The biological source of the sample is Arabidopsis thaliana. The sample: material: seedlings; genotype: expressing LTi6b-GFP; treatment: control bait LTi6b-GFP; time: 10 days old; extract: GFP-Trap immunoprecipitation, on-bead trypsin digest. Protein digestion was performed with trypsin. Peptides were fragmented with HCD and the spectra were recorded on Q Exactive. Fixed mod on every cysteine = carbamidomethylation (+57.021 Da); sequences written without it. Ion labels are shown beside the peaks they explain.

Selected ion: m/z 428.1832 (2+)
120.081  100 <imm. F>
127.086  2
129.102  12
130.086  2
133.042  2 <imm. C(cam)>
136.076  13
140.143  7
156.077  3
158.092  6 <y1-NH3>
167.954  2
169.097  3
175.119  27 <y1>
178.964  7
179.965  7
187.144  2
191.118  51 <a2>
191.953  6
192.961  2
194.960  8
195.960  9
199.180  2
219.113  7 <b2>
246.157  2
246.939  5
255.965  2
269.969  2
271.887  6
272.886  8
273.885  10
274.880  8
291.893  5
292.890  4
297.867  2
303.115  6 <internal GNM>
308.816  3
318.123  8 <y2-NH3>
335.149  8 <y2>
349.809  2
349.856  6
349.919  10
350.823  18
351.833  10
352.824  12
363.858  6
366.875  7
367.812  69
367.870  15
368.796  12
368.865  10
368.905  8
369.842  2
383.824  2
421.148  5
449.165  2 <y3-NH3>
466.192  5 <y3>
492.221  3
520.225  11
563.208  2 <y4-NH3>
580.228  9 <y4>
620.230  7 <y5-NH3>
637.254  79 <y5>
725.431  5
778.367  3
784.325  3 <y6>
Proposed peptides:
1) AFGNMCR: near certain, 99%
Modifications: only the fixed ones | Mass error: -1.0 ppm | Matched intensity: 47% | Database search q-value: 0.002 | Measured neutral mass: 854.352 Da